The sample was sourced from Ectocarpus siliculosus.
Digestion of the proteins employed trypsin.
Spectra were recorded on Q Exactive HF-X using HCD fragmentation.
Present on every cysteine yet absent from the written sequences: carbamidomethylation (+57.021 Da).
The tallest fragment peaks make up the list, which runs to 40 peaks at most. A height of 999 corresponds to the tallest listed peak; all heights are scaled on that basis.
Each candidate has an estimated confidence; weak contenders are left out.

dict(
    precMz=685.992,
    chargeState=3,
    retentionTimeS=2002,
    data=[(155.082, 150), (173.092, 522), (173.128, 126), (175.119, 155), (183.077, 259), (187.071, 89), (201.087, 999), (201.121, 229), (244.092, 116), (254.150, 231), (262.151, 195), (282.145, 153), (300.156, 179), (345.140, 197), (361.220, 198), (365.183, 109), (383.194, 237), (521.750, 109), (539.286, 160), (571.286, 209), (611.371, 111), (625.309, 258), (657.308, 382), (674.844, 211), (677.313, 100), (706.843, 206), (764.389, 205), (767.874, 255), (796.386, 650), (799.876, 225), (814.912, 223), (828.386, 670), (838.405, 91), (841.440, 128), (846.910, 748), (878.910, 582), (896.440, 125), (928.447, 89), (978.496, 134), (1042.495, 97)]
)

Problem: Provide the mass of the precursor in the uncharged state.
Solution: That works out to 2054.954 Da: (m/z − 1.00728) × 3.

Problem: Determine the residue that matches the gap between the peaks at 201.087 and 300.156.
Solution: Gap 99.069: valine (V), residue mass 99.068.

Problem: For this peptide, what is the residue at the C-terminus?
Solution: That is arginine (R).

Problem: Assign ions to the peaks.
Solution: 201.087 b2, 846.910 y16-CH4SO^2+, 828.386 y15^2+, 796.386 y15-CH4SO^2+, 878.910 y16^2+, 173.092 a2, 657.308 y11^2+, 183.077 b2-H2O, 625.309 y11-CH4SO^2+, 767.874 y14-CH4SO^2+, 383.194 b4-H2O, 799.876 y14^2+, 674.844 y12-CH4SO^2+, 571.286 y9^2+, 706.843 y12^2+, 361.220 y3, 345.140 TGGE internal, 262.151 y2, 300.156 b3, 539.286 y9-CH4SO^2+, 175.119 y1, 282.145 b3-H2O, 978.496 y8-CH4SO, 841.440 y7-CH4SO, 896.440 y17-CH4SO^2+, 244.092 GGE internal, 521.750 y8^2+, 1042.495 y8, 187.071 GE internal, 928.447 y17^2+

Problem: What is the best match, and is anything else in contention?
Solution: EAVTGGEVGDVHM(+15.99)M(+15.99)HIVSR
ID confidence: high

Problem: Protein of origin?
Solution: Inositol 2-dehydrogenase (Esi_0022_0162, D8LIK6), residues 137 to 155.

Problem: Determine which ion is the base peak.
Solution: The signal at m/z 201.087 is annotated b2: the first 2 residues (EA), charge 1+.

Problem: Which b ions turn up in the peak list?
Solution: b2 and b3.